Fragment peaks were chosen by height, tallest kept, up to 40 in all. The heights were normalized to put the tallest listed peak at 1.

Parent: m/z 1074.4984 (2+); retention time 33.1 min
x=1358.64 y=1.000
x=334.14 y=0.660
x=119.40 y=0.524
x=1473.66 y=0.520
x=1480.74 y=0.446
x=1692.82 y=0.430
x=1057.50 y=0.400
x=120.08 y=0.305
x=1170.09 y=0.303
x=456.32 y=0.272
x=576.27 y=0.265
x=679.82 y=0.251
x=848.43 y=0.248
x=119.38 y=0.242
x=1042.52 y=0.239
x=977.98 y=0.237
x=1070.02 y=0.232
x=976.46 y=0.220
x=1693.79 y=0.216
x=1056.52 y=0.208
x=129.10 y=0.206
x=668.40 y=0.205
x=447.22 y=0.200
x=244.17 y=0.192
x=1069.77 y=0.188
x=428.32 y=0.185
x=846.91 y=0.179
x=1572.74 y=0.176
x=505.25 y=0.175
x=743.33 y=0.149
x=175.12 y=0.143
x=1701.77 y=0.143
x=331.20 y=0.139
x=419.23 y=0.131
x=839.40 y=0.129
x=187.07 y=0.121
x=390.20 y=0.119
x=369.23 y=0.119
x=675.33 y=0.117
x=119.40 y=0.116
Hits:
1. GEFIEVDPADVHYMDVSPK (prob. 0.99)
PTMs: none
Elemental formula: C96H142N22O32S
Theoretical neutral mass: 2146.9881 Da
Precursor error: -2.7 ppm
Intensity explained: 51%
Bond coverage: 10 of 18
Source protein: DNA-directed RNA polymerase subunit beta (rpoB, B2UQY2)
Precursor neutral mass: 2146.982 Da
Order not fixed by the main ion series: G1-E2, P8-V11, Y13-V16, P18-K19
Assigned peaks:
imm F: 120.08
y1-H2O: 129.10
b2: 187.07
y2: 244.17
y3: 331.20
b3: 334.14
internal EFI: 390.20
a4: 419.23
b4: 447.22
b5: 576.27
b6: 675.33
y12^2: 679.82
y7: 839.40
y8: 976.46
y9-H2O: 1057.50
y12: 1358.64
y13: 1473.66
y14: 1572.74
y15: 1701.77

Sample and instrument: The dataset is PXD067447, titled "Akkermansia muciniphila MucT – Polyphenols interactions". Source species: Akkermansia muciniphila ATCC BAA-835. Experimental condition: strain: MucT (ATCC BAA-835); material: cells; medium: basal medium; treatment: vehicle control; time: 12 h. The digest was prepared with trypsin. MS2 spectra: HCD, acquired on Orbitrap Exploris 480.